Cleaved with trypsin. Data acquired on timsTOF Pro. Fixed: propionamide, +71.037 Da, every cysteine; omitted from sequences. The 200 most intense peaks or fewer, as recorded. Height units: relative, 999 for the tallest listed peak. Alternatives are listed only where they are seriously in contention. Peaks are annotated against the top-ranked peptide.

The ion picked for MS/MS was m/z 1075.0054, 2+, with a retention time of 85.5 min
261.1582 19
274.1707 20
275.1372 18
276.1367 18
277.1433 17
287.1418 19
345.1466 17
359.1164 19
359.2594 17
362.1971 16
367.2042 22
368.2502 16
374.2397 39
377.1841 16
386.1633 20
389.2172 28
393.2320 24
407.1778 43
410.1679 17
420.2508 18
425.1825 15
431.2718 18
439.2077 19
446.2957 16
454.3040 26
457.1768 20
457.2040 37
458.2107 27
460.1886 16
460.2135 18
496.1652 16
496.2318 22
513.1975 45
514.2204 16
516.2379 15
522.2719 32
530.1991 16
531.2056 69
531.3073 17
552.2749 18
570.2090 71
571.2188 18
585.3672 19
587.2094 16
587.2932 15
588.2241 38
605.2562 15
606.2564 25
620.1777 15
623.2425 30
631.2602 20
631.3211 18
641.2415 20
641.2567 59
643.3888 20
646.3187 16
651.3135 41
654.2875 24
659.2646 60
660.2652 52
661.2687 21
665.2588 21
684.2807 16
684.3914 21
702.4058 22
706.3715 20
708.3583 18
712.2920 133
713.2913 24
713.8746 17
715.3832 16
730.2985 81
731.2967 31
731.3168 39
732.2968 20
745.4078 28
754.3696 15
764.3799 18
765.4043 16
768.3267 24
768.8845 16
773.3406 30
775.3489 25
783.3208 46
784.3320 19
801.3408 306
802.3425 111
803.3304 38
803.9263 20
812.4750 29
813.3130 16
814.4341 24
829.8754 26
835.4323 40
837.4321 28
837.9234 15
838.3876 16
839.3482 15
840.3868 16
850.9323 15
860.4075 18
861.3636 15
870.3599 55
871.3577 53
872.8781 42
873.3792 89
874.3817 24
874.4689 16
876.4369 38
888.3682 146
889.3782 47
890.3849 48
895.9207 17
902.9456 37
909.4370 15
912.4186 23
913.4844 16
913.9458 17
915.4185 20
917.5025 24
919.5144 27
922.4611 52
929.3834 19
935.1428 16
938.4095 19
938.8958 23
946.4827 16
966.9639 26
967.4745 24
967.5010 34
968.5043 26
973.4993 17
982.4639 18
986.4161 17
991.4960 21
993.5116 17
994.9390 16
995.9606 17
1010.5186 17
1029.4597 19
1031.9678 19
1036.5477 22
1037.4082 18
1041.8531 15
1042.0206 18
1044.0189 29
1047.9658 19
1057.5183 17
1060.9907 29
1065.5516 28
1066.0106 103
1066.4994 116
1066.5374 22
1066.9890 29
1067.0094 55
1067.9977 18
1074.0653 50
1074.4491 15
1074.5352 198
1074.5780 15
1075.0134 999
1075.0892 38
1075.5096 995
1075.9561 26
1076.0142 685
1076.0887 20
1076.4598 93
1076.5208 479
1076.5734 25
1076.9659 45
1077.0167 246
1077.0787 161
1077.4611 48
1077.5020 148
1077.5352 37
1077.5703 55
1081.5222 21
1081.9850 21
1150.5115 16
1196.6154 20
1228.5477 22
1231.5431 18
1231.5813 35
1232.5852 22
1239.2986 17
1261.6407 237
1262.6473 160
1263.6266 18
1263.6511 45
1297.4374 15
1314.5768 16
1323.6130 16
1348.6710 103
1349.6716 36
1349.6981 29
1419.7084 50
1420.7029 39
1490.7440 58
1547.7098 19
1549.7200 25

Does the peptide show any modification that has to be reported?
No, none to report.

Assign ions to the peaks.
393.2320 = y3 +AFR; 522.2719 = y4 +E; 651.3135 = y5 +E; 764.3799 = y6 +L; 835.4323 = y7 +A; 922.4611 = y8 +S; 1261.6407 = y11 +PEL; 631.3211 = y11^2; 1348.6710 = y12 +S; 1419.7084 = y13 +A; 1490.7440 = y14 +A; 902.9456 = y18^2; 966.9639 = y20^2 +GA; 345.1466 = b4; 531.2056 = b6 +GE; 588.2241 = b7 +G; 659.2646 = b8 +A; 730.2985 = b9 +A; 801.3408 = b10 +A; 888.3682 = b11 +S; 1314.5768 = b15; 513.1975 = b6-H2O; 570.2090 = b7-H2O; 641.2567 = b8-H2O; 712.2920 = b9-H2O; 783.3208 = b10-H2O; 870.3599 = b11-H2O; 773.3406 = a10; 1066.0106 = parent-H2O^2; 1066.4994 = parent-NH3^2; 660.2652 = b8 iso1; 661.2687 = b8 iso2; 713.2913 = b9-H2O iso1; 731.2967 = b9 iso1; 732.2968 = b9 iso2; 802.3425 = b10 iso1; 871.3577 = b11-H2O iso1; 889.3782 = b11 iso1; 890.3849 = b11 iso2; 1067.0094 = parent-NH3^2 iso1; 1262.6473 = y11 iso1; 1263.6511 = y11 iso2; 1349.6716 = y12 iso1; 1420.7029 = y13 iso1

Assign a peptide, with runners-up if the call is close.
1. SEGAGEGAAASPELSALEEAFR: high, 99%

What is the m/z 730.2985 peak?
m/z 730.2985, ion b9, the first 9 residues (SEGAGEGAA), charge 1+.